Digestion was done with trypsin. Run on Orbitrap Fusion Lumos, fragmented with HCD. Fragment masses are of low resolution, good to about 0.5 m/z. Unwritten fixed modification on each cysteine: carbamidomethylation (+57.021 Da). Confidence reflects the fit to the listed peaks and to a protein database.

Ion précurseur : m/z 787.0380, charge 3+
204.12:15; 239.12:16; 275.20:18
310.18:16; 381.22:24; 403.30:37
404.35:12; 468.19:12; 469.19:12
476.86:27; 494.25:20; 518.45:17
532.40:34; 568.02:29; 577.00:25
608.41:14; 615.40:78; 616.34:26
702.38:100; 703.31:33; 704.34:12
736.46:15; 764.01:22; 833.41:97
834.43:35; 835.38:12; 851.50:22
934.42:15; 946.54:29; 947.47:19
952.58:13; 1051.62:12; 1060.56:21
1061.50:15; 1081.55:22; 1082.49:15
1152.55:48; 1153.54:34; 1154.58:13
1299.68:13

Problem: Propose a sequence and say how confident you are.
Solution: THAALNQDTEAFNLMSPDGAAGK
Confidence: 99%

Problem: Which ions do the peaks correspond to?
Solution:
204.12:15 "y(2)"; 239.12:16 "b(2)"; 275.20:18 "y(3)"
310.18:16 "b(3)"; 381.22:24 "b(4)"; 403.30:37 "y(5)"
404.35:12 "y(5) isotope"; 468.19:12 "none"; 469.19:12 "none"
476.86:27 "b(9)++"; 494.25:20 "b(5)"; 518.45:17 "none"
532.40:34 "none"; 568.02:29 "b(11)-H2O++"; 577.00:25 "b(11)++"
608.41:14 "b(6)"; 615.40:78 "y(7)"; 616.34:26 "y(7) isotope"
702.38:100 "y(8)"; 703.31:33 "y(8) isotope"; 704.34:12 "none"
736.46:15 "b(7)"; 764.01:22 "b(14)++"; 833.41:97 "y(9)"
834.43:35 "y(9) isotope"; 835.38:12 "none"; 851.50:22 "b(8)"
934.42:15 "b(9)-H2O"; 946.54:29 "y(10)"; 947.47:19 "y(10) isotope"
952.58:13 "b(9)"; 1051.62:12 "none"; 1060.56:21 "y(11)"
1061.50:15 "y(11) isotope"; 1081.55:22 "b(10)"; 1082.49:15 "b(10) isotope"
1152.55:48 "b(11)"; 1153.54:34 "b(11) isotope"; 1154.58:13 "none"
1299.68:13 "b(12)"

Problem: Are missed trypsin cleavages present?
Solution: It has none.

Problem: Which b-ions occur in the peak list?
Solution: b2, b3, b4, b5, b6, b7, b8, b9, b10, b11, b12 and b14.